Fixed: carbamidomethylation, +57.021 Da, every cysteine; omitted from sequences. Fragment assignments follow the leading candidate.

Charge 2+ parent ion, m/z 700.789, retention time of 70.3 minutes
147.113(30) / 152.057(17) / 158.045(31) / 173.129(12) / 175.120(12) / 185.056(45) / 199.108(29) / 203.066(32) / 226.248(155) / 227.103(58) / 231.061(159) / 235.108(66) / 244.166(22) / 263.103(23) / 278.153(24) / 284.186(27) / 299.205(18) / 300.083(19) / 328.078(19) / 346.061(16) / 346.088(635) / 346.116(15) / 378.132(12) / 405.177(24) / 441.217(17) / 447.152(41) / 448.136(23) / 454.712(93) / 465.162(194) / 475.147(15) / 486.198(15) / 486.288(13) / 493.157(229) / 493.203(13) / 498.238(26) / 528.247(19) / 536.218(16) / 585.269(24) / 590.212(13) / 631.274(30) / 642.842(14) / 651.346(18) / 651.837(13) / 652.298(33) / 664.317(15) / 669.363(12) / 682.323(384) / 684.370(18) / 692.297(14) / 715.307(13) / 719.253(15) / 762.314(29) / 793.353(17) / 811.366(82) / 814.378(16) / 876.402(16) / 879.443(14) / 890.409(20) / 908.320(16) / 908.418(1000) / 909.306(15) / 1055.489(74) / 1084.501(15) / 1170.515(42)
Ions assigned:
ion	m/z
y1 +K	147.113
y2 +M	278.153
y3 +Y	441.217
y4 +G	498.238
y5 +S	585.269
y6 +P	682.323
y7 +E	811.366
y8 +P	908.418
y8^2+	454.712
y9 +F	1055.489
y9^2+	528.247
y10 +D	1170.515
b2 +N(deam)D	231.061
b3 +D	346.088
b4 +F	493.157
b5 +P	590.212
b6 +E	719.253
y6-18	664.317
y7-18	793.353
y8-18	890.409
b3-18	328.078
b4-18	475.147
a2	203.066
a4	465.162
internal PE-28	199.108
internal PE	227.103
internal DF-28	235.108
internal DF	263.103
internal DDF	378.132
internal PSGY	405.177
internal PSGYM	536.218
internal PEPSGY	631.274
Top candidate: N(deam)DDFPEPSGYMK
Probability: 98%
Share of listed intensity explained: 82%
Residues the ladder does not order: N1-D2

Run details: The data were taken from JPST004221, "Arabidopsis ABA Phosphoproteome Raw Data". Sample: Arabidopsis thaliana. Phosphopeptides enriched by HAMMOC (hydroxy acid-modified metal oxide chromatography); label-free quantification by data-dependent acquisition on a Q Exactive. Sample conditions: strain: Col-0; genotype: wild type; material: root; treatment: abscisic acid (ABA); dose: 50 µM; time: 0 min; extract: phosphopeptide enrichment (HAMMOC). Protease used: trypsin. How were the spectra acquired? On Q Exactive, using HCD.